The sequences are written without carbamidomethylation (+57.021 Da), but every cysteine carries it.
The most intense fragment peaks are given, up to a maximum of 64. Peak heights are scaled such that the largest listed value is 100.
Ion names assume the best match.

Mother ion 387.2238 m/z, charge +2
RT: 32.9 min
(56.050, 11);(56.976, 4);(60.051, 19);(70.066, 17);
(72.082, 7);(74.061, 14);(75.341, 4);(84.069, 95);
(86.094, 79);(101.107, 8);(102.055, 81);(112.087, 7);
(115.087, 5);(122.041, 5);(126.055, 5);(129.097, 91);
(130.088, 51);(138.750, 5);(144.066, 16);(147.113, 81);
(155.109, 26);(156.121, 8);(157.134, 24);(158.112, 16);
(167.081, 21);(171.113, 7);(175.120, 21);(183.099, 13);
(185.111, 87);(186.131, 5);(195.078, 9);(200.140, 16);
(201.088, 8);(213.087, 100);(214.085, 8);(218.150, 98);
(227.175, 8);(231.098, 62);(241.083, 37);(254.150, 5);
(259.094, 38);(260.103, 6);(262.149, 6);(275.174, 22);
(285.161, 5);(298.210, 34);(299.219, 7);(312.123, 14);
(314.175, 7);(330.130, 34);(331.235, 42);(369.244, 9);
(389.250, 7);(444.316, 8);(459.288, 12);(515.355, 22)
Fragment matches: y1 = 147.113 | y2 = 218.150 | y3 = 331.235 | y4 = 444.316 | y5 = 515.355 | b2 = 259.094 | b3 = 330.130 | y1-NH3 = 130.088 | y2-H2O = 200.140 | b2-H2O = 241.083 | b3-H2O = 312.123 | a1 = 102.055 | a2 = 231.098 | int EA = 201.088 | int II = 227.175 | int AII = 298.210 | imm K = 101.107
Possible sequences:
- [+42.0106]-SEAIIAK: 99%
Elemental formula: C34H60N8O12
Monoisotopic mass: 772.4331 Da
Mass error: -0.0 ppm
Precursor neutral mass: 772.433 Da
Order taken from the database: S1-E2

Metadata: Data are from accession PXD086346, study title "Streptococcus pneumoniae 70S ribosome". Material from Streptococcus pneumoniae TIGR4 was analysed. Experimental condition: strain: TIGR4; material: purified 70S ribosome; genotype: wild type; extract: in-gel trypsin digest, three gel slices. Protein cleavage by trypsin. Measurements were performed with Q Exactive HF as the instrument.